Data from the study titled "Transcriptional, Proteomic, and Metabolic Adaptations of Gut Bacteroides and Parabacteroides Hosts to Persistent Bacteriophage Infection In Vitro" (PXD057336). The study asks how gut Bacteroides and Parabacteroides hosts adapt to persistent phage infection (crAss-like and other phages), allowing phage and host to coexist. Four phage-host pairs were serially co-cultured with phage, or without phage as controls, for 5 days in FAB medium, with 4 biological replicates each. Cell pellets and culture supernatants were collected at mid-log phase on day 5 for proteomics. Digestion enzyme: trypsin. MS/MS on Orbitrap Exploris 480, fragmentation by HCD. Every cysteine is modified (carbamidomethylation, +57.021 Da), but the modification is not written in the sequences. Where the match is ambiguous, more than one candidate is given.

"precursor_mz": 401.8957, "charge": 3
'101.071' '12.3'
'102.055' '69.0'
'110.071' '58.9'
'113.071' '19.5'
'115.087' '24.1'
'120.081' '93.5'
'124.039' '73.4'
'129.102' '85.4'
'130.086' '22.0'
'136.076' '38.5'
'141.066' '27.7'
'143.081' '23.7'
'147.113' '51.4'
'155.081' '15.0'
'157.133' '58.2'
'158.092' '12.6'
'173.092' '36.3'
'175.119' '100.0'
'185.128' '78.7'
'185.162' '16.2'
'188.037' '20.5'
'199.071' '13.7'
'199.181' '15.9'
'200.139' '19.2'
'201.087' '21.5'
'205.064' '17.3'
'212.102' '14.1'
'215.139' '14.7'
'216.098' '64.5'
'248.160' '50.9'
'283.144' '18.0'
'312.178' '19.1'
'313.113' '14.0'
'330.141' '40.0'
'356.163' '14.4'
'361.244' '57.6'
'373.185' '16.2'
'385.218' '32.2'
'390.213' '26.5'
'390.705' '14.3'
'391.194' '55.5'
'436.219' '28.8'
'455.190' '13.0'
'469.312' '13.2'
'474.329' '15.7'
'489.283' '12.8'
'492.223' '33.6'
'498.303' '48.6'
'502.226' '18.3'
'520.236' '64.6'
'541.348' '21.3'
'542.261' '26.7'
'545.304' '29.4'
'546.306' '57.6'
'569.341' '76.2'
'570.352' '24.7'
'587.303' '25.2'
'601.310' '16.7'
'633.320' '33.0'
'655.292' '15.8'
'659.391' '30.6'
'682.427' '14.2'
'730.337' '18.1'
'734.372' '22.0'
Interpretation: KNFPNEIITK
Assignment confidence: confident
Mods: none
Calculated mass: 1202.6659 Da
Precursor error: -0.5 ppm
Intensity explained: 25%
Neutral mass: 1202.665 Da
Residues whose order the peaks leave open: K1-F3, P4-N5
Interpreted peaks: 120.081 immonium F | 129.102 y1-H2O | 102.055 immonium E | 361.244 y3 | 147.113 y1 | 248.160 y2 | 390.213 b3 | 130.086 y1-NH3 | 113.071 b2-H2O^2+ | 601.310 b5 | 373.185 b3-NH3 | 474.329 y4